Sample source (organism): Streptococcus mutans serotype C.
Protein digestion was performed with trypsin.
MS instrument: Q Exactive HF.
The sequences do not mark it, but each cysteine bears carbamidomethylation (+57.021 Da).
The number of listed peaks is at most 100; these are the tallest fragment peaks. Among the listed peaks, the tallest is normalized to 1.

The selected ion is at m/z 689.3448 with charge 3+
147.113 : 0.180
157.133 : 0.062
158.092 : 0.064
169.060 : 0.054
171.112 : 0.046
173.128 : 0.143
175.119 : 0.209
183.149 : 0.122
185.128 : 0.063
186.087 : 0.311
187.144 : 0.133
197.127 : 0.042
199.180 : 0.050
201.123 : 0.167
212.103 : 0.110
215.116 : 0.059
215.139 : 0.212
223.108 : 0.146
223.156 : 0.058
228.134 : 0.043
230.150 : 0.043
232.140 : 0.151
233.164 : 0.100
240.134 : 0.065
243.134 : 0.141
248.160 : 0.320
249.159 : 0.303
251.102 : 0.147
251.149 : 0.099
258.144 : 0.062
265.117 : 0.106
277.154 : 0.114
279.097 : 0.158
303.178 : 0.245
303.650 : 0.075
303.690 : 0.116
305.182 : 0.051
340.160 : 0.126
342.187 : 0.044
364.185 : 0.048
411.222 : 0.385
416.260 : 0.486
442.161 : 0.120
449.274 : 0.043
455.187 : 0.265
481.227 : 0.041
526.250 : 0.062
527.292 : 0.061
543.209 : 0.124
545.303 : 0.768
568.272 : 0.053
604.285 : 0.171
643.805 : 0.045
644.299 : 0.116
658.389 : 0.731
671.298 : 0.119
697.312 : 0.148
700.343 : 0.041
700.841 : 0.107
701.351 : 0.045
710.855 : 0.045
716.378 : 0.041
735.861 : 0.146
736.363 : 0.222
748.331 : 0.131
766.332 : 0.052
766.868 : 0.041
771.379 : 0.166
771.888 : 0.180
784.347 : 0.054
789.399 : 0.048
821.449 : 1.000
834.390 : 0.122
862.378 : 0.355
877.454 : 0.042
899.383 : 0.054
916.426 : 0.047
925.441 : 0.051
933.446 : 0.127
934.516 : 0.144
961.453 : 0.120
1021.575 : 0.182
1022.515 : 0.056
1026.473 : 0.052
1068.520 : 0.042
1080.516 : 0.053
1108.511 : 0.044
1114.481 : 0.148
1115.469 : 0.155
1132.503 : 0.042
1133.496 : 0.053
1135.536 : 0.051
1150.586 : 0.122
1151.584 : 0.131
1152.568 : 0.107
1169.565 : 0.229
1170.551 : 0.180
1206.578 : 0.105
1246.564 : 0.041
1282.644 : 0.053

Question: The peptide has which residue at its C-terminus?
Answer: Arginine, i.e. R.

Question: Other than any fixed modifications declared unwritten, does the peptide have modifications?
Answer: No modification to report.

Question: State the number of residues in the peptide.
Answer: The peptide has 18 residues.

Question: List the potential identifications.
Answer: ANYPNQDLESIYLELAGR, almost certain

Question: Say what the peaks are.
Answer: 158.092 a2 | 169.060 b2-NH3 | 175.119 y1 | 186.087 b2 | 215.116 y2-NH3 | 232.140 y2 | 303.178 y3 | 340.160 int. PNQ | 364.185 int. SIY | 411.222 y7²⁺ | 416.260 y4 | 455.187 int. PNQD | 527.292 y5-H2O | 545.303 y5 | 568.272 int. PNQDL | 658.389 y6 | 697.312 int. PNQDLE | 821.449 y7 | 899.383 b8-NH3 | 916.426 b8 | 1021.575 y9 | 1114.481 b10-H2O | 1115.469 b10-NH3 | 1132.503 b10 | 1133.496 b10 isotope

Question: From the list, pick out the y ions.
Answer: y1, y2, y3, y4, y5, y6, y7 and y9.